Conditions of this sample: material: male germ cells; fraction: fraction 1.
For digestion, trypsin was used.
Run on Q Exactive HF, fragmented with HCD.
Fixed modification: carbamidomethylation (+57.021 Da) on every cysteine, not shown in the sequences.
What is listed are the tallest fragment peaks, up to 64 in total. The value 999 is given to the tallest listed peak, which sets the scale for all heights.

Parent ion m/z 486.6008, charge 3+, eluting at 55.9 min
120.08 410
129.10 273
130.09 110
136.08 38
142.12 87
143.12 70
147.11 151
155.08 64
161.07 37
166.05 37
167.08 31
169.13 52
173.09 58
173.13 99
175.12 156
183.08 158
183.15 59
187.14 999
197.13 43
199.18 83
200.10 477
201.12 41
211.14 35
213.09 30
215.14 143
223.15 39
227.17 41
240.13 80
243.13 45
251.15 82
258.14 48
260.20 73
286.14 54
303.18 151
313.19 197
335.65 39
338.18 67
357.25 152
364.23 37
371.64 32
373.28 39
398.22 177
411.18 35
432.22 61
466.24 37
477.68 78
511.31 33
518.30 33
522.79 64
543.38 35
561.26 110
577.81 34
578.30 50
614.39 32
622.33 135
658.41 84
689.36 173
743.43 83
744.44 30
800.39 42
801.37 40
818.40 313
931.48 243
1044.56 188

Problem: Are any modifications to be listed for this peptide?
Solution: No reportable modification.

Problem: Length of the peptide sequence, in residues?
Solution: The peptide has 12 residues.

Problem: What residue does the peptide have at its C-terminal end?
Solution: Arginine, symbol R.

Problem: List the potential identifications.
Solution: TIAQLIEKEEQR (confident, 99%)

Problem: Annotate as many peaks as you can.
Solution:
* 187.14 = a2
* 200.10 = int(AQ)
* 818.40 = y6
* 931.48 = y7
* 313.19 = int(IAQ)
* 1044.56 = y8
* 689.36 = y5
* 175.12 = y1
* 303.18 = y2
* 215.14 = b2
* 622.33 = y10++
* 561.26 = y4
* 199.18 = int(LI-CO)
* 240.13 = int(EK-H2O)
* 522.79 = y8++
* 432.22 = y3
* 578.30 = y9-NH3++
* 258.14 = int(EK)
* 243.13 = int(IE)
* 197.13 = b2-H2O
* 800.39 = y6-H2O
* 227.17 = int(LI)
* 801.37 = y6-NH3
* 466.24 = y7++
* 577.81 = y9-H2O++
Likely also present: FLHIMEDDSIEEKPLK, charge 4, m/z 486.75; its peaks: y1 147.11, y2 260.20, y3 357.25, b3 398.22, y5 614.39, y6 743.43